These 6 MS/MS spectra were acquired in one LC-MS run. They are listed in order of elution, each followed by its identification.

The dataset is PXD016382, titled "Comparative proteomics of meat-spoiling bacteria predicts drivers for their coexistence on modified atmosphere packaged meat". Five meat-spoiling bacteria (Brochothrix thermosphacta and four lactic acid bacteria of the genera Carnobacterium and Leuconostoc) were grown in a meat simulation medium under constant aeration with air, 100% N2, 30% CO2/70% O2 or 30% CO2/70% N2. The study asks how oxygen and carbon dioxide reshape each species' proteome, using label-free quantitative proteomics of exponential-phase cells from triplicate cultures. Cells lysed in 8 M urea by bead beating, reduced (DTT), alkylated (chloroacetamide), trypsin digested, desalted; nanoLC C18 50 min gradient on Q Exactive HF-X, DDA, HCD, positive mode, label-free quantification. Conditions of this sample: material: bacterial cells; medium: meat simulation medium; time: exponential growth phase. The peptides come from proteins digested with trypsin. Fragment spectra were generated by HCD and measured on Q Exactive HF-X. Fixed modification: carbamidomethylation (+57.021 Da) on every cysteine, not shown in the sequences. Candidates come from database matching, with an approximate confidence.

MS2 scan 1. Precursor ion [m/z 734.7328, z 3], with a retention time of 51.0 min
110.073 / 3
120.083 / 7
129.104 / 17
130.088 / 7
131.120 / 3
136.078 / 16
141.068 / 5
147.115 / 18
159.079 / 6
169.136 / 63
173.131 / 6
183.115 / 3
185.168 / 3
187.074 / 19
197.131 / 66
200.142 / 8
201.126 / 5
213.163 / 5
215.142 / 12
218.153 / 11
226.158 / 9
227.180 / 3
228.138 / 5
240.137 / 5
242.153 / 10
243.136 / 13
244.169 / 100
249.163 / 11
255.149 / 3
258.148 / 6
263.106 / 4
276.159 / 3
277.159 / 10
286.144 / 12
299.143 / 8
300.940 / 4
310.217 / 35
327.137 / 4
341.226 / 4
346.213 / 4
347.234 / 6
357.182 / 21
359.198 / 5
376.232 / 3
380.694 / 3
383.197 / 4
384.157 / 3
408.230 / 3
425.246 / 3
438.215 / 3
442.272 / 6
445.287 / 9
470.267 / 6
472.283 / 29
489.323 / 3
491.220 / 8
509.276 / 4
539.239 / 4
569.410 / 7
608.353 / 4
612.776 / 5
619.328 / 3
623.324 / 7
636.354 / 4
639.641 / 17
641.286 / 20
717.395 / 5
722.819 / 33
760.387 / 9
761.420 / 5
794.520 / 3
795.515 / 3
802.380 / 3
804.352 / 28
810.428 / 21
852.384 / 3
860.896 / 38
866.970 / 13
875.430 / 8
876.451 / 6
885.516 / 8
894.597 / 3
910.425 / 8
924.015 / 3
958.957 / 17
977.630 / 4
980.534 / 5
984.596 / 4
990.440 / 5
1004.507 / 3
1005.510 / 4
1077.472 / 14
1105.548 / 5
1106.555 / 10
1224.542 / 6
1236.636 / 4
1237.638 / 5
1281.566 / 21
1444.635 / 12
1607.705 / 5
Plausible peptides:
* LENLLGEGTYQVGDKLPVEK	highly likely, 90%
Monoisotopic mass: 2201.1580 Da
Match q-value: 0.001
Taxon: Carnobacterium maltaromaticum
Precursor neutral mass: 2201.177 Da
Peak annotations:
y4	472.28
y15++	810.43
b3	357.18
y1	147.12
y1-H2O	129.10
immonium Y	136.08
b2	243.14
y16++	866.97
a2	215.14
y8	885.52
y1-NH3	130.09
b4	470.27
y2-H2O	258.15
a4	442.27
y18++	980.53
y13++	717.40
y2	276.16
Likely also present: ADVPVLYYGFSDDHNYQAK (3+), giving b2 187.07, y2 218.15, b3 286.14, y3 346.21, b4 383.20, y4 509.28, y5 623.32, y6 760.39, y8 990.44, y9 1077.47, y10 1224.54, y11 1281.57, y12 1444.64, y13 1607.71

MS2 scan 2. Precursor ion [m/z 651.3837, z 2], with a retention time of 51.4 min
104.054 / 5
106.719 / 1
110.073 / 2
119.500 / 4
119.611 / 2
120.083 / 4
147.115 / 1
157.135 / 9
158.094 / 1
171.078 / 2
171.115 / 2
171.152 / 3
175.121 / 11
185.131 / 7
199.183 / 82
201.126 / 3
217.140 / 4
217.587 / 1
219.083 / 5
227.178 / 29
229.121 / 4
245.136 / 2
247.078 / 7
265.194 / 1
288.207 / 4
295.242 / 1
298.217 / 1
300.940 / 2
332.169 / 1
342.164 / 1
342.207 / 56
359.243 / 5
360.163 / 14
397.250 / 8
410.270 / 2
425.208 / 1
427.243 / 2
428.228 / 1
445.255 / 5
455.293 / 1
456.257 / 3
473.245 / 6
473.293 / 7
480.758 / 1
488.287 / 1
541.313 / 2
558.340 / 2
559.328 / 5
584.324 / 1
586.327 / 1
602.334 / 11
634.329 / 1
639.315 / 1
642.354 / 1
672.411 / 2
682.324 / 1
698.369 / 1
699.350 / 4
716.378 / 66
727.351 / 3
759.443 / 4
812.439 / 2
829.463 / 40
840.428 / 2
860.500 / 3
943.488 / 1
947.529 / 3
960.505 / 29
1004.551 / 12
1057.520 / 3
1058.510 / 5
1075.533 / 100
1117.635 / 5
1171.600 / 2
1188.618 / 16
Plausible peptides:
* AIIGSTSIAELAR	highly likely, 90%
Monoisotopic mass: 1300.7351 Da
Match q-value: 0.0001
Taxon: Carnobacterium maltaromaticum
Precursor neutral mass: 1300.753 Da
Peak annotations:
y10	1004.55
y1	175.12
a2	157.14
b2	185.13
y11	1117.64
y3	359.24
y5	559.33
y7	759.44
y8	860.50
y9	947.53
y6	672.41
y5-H2O	541.31
y1-NH3	158.09
y4	488.29
b3	298.22
Likely also present: ILDMINENALR (2+), giving b2 227.18, y2 288.21, b3 342.21, y5 602.33, y6 716.38, y7 829.46, y8 960.51, y9 1075.53, y10 1188.62

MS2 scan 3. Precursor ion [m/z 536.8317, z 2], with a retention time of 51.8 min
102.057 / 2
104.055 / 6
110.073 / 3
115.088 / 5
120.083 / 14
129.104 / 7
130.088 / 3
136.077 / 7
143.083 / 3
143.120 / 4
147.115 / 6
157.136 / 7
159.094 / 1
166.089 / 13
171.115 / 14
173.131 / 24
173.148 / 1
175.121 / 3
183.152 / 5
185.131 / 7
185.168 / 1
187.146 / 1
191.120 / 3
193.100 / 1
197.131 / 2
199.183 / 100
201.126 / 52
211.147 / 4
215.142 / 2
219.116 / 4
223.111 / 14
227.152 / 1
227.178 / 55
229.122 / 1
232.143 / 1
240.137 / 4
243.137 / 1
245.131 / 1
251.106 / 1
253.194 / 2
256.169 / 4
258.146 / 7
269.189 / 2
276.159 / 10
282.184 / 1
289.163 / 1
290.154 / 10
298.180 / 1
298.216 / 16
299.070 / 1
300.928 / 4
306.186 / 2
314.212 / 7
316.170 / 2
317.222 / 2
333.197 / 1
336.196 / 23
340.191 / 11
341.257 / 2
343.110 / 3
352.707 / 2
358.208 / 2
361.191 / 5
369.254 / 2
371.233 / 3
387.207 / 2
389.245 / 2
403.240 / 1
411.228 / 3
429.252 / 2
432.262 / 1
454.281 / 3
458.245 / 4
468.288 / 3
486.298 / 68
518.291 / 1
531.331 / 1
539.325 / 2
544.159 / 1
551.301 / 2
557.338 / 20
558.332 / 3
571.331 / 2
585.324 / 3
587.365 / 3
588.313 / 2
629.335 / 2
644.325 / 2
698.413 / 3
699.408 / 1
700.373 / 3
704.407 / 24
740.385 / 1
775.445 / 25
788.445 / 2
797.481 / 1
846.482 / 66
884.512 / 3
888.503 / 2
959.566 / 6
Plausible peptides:
* LLAAFAPIEK	almost certain, 99%
Monoisotopic mass: 1071.6328 Da
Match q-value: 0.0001
Precursor neutral mass: 1071.649 Da
Peak annotations:
a2	199.18
y4	486.30
y8	846.48
b2	227.18
y7	775.45
y6	704.41
y5	557.34
b3	298.22
immonium F	120.08
int(PIE)	340.19
y2	276.16
int(AAF)	290.15
int(LA-CO)	157.14
y1-H2O	129.10
int(LA)	185.13
y2-H2O	258.15
y9	959.57
y1	147.12
int(AAFA)	361.19
int(PI-CO)	183.15
int(AA-CO)	115.09
int(PI)	211.15
int(AF)	219.12
int(LAA)	256.17
y3-H2O	371.23
y4-H2O	468.29
int(APIE)	411.23
int(AF-CO)	191.12
y1-NH3	130.09
int(AA)	143.08
b6	587.37
immonium E	102.06
b4	369.25
y5-H2O	539.33
int(FAPI)	429.25
int(AFAP)	387.21
int(FAP)	316.17
y3	389.25
int(IE-CO)	215.14
y6++	352.71
a4	341.26
int(LAAF)	403.24
int(IE)	243.14
int(API)	282.18

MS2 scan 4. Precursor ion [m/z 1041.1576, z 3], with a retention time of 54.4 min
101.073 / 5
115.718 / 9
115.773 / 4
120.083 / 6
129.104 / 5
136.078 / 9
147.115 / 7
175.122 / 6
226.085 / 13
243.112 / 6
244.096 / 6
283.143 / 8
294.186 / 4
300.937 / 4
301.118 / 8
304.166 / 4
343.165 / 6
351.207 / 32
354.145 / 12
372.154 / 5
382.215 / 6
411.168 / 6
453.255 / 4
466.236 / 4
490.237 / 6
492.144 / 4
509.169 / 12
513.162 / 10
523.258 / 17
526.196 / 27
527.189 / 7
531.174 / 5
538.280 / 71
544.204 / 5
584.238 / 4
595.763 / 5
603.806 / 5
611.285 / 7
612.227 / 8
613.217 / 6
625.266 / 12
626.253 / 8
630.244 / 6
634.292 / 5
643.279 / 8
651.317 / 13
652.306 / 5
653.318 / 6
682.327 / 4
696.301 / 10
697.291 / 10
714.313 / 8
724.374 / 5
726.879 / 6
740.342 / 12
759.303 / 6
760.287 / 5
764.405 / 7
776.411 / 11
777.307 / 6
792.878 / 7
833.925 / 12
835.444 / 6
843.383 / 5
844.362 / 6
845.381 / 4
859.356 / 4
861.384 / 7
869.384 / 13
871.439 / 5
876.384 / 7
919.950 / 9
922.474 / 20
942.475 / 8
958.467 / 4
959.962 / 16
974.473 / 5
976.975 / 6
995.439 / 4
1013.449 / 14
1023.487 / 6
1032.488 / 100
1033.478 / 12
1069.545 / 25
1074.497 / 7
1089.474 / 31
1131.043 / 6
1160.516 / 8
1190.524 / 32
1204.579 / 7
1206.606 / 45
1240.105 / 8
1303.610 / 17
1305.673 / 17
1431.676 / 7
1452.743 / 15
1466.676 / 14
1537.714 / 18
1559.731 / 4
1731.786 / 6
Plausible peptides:
* ENQGDVAFINDPANVAYLTGYESDPHER	almost certain, 99%
Monoisotopic mass: 3120.4061 Da
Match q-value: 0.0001
Taxon: Carnobacterium maltaromaticum
Precursor neutral mass: 3120.451 Da
Peak annotations:
y4	538.28
y10	1190.52
y9	1089.47
b5-H2O	526.20
y13	1537.71
y11	1303.61
y17++	959.96
y12	1466.68
y7	869.38
b2-H2O	226.09
b3-H2O	354.15
b6-H2O	625.27
y6	740.34
b7-H2O	696.30
b7-NH3	697.29
immonium Y	136.08
b7	714.31
b6-NH3	626.25
int(PAN)	283.14
b6	643.28
y22++	1240.11
y21++	1204.58
y19++	1074.50
b8	861.38
y20++	1131.04
int(PANV)	382.22
b8-NH3	844.36
int(NQ)	243.11
b2	244.10
int(IND)	343.17
immonium F	120.08
y1	175.12
int(FIND)	490.24
b4-H2O	411.17
immonium Q	101.07
b5	544.20
y10++	595.76
b8-H2O	843.38
b9	974.47
y11++	652.31
b3	372.15
y2	304.17
int(PANVA)	453.26
Likely also present: ENGDDVFVHFSAIQGDGFK (2+), giving y1 147.12, y2 294.19, b3 301.12, y3 351.21, y4 466.24, y5 523.26, b5 531.17, b6 630.24, y6 651.32, y7 764.41, y8 835.44, b8 876.38, y9 922.47, b9 1013.45, y10 1069.55, b10 1160.52, y11 1206.61, y12 1305.67, b13 1431.68, y13 1452.74, b14 1559.73, b16 1731.79

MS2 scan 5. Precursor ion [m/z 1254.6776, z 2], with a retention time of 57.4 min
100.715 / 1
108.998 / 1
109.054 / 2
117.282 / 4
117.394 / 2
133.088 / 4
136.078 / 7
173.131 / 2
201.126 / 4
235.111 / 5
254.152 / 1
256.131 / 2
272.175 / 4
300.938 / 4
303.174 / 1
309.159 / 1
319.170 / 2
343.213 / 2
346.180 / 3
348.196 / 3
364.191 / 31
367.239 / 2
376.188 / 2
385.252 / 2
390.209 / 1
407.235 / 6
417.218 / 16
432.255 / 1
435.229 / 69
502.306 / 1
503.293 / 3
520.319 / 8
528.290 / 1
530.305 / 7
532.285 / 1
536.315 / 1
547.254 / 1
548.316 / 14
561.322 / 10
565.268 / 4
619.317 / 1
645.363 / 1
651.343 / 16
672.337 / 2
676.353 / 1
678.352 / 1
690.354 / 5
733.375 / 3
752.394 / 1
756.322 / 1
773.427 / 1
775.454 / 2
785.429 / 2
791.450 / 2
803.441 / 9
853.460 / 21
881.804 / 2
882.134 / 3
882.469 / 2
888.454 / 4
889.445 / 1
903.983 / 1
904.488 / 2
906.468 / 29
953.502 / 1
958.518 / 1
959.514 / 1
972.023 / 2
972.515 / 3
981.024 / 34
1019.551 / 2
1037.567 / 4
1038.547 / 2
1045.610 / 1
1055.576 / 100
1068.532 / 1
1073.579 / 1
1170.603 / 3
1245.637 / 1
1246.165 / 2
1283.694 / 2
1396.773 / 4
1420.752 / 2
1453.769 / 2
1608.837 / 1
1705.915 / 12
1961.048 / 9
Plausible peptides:
* SLYAIPGTPPDLLDPPKGDAFAPR	almost certain, 99%
Monoisotopic mass: 2507.3060 Da
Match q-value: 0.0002
Taxon: Carnobacterium maltaromaticum
Precursor neutral mass: 2507.341 Da
Peak annotations:
y10	1055.58
b4	435.23
y19++	981.02
b3	364.19
y16++	853.46
int(PPDLLD)	651.34
b4-H2O	417.22
b5	548.32
y16	1705.92
y5	561.32
y19	1961.05
b8	803.44
a5	520.32
immonium Y	136.08
b5-H2O	530.31
a4	407.24
int(YA)	235.11
y2	272.18
b2	201.13
int(PGTPPD)	565.27
y13	1396.77
y20++	1037.57
y7	733.38
y19-NH3++	972.52
y11	1170.60
int(LYA)	348.20
b3-H2O	346.18
y19-H2O++	972.02
prec-NH3++	1246.17
b14	1453.77
b8-H2O	785.43
y10-NH3	1038.55
a2	173.13
int(PGT)	256.13
y3	343.21
y17++ isotope	904.49
y12	1283.69
b6	645.36
y17++	903.98
y9	958.52
y6	676.35
int(PPDLL)	536.32

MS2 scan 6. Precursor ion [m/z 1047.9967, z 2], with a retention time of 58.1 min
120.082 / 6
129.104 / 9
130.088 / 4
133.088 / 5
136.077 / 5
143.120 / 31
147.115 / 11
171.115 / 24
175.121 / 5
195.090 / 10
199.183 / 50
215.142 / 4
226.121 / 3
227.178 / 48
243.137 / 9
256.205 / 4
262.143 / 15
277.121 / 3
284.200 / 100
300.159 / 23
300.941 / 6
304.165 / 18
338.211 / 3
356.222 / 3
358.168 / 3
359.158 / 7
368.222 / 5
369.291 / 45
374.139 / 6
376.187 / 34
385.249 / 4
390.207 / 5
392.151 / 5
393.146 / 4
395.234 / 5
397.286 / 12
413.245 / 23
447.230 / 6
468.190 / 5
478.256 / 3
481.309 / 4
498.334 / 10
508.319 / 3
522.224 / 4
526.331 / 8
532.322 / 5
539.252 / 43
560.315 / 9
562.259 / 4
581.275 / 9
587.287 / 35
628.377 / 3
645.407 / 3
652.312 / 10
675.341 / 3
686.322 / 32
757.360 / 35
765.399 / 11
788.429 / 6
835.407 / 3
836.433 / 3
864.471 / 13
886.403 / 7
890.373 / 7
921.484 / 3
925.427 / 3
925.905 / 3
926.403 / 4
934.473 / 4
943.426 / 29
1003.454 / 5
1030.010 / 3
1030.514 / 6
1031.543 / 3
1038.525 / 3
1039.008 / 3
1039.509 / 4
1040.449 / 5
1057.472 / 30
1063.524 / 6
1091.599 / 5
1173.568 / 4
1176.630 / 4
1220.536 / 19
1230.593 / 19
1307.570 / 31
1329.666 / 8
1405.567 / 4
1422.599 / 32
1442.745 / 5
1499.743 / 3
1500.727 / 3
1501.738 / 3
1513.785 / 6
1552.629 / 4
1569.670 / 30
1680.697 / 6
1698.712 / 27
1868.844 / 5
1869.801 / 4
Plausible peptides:
* LLGIEFDSYNGEAFYNDK	almost certain, 99%
Monoisotopic mass: 2093.9582 Da
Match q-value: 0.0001
Taxon: Carnobacterium maltaromaticum
Precursor neutral mass: 2093.979 Da
Peak annotations:
b3	284.20
a2	199.18
b2	227.18
a4	369.29
y4	539.25
y6	757.36
y3	376.19
y5	686.32
y12	1422.60
y11	1307.57
int(LG-CO)	143.12
y13	1569.67
y9	1057.47
y8	943.43
y14	1698.71
int(LG)	171.12
int(GIE)	300.16
int(LGIE)	413.25
y10	1220.54
y2	262.14
b4	397.29
y1	147.12
a5	498.33
int(IE)	243.14
y1-H2O	129.10
b5	526.33
y3-NH3	359.16
y7	886.40
int(GIEF)	447.23
b7	788.43
immonium F	120.08
y14-H2O	1680.70
int(EFD-H2O)	374.14
immonium Y	136.08
y9-NH3	1040.45
int(EFD)	392.15
int(IEF)	390.21
int(IE-CO)	215.14
a3	256.21
y4-NH3	522.22
y1-NH3	130.09
y8-NH3	926.40
y12-NH3	1405.57
y13-NH3	1552.63
int(YND)	393.15
int(EF)	277.12
b9	1038.53
b5-H2O	508.32
y16-H2O++	925.91